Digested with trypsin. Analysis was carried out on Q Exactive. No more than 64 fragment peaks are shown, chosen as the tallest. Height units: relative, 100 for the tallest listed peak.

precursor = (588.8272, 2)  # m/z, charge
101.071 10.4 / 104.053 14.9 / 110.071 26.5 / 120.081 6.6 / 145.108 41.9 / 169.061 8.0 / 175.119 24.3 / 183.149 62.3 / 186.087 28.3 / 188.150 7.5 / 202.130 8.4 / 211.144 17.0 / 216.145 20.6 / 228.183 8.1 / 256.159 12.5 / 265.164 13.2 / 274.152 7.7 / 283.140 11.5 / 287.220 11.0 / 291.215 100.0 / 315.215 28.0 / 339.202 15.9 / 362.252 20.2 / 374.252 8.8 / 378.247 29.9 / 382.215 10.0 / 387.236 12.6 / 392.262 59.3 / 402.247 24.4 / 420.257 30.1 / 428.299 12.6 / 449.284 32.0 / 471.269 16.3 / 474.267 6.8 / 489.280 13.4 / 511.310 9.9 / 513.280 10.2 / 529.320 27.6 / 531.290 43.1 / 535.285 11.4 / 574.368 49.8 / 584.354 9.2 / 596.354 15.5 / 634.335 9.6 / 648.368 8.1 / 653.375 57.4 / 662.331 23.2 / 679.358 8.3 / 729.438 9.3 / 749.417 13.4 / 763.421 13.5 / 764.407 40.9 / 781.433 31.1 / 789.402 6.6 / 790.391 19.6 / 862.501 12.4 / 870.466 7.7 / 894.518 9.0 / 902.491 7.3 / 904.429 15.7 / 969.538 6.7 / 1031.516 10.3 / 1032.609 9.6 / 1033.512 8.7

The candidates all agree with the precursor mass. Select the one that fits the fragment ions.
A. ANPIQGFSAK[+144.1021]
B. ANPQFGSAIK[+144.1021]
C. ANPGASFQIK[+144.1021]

A
Compare the matched b and y ions: 9 for A, 4 for B and 4 for C.

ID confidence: almost certain
Fragment assignments: y1 +K[+144.1021] at 291.22 | y2 +A at 362.25 | y3 +S at 449.28 | y4 +F at 596.35 | y5 +G at 653.38 | y6 +Q at 781.43 | y7 +I at 894.52 | b2 +AN at 186.09 | b3 +P at 283.14 | y6-18 at 763.42 | y6-17 at 764.41 | y6-18^2+ at 382.22 | b2-17 at 169.06 | int PIQ at 339.20 | Q immonium at 101.07 | F immonium at 120.08 | tag ion at 145.11